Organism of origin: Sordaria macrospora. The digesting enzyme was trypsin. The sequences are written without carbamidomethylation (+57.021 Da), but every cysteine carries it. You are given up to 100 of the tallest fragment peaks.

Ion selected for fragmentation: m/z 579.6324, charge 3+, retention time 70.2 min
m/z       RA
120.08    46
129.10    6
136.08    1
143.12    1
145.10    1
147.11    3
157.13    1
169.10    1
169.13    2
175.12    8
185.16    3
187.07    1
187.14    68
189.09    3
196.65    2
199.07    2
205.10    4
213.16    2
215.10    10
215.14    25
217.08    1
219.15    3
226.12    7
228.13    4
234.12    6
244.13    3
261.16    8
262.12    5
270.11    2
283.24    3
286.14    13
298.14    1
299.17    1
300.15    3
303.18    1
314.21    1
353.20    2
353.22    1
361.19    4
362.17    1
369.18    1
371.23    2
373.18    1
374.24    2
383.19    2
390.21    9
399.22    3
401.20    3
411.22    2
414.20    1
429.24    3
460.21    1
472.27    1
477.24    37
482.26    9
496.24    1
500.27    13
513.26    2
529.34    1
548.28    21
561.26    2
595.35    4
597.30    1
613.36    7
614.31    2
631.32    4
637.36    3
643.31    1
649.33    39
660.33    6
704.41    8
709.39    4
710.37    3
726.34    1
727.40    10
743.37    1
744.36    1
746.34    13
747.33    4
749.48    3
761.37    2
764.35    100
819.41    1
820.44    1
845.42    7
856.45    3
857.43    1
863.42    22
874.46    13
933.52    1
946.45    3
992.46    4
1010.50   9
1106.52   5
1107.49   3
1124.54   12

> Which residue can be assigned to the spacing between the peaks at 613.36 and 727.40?
Gap of 114.04 observed, consistent with residue mass 114.04 for asparagine (N).

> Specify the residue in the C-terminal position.
Arginine (R)

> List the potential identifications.
TIVDAINFVDTASSQR 99%

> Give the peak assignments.
175.12 → y1+
303.18 → y2+
390.21 → y3+
477.24 → y4+
548.28 → y5+
649.33 → y6+
764.35 → y7+
863.42 → y8+
1010.50 → y9+
1124.54 → y10+
215.14 → b2+
314.21 → b3+
429.24 → b4+
500.27 → b5+
613.36 → b6+
727.40 → b7+
874.46 → b8+
373.18 → y3-NH3+
460.21 → y4-NH3+
631.32 → y6-H2O+
746.34 → y7-H2O+
747.33 → y7-NH3+
845.42 → y8-H2O+
1106.52 → y10-H2O+
411.22 → b4-H2O+
482.26 → b5-H2O+
595.35 → b6-H2O+
709.39 → b7-H2O+
710.37 → b7-NH3+
856.45 → b8-H2O+
187.14 → a2+
472.27 → a5+
185.16 → int(IV-CO)
187.07 → int(DA)
189.09 → int(DT-CO)
199.07 → int(DT-H2O)
213.16 → int(IV)
215.10 → int(VD)
217.08 → int(DT)
228.13 → int(IN)
234.12 → int(NF-CO)
262.12 → int(NF)
286.14 → int(VDA)
299.17 → int(AIN)
300.15 → int(DAI)
361.19 → int(NFV)
362.17 → int(FVD)
399.22 → int(IVDA)
414.20 → int(DAIN)

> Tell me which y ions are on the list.
y1, y2, y3, y4, y5, y6, y7, y8, y9 and y10.

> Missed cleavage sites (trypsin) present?
No missed sites.

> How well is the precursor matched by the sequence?
The m/z should be 579.6320 in theory, so the error is +0.7 ppm.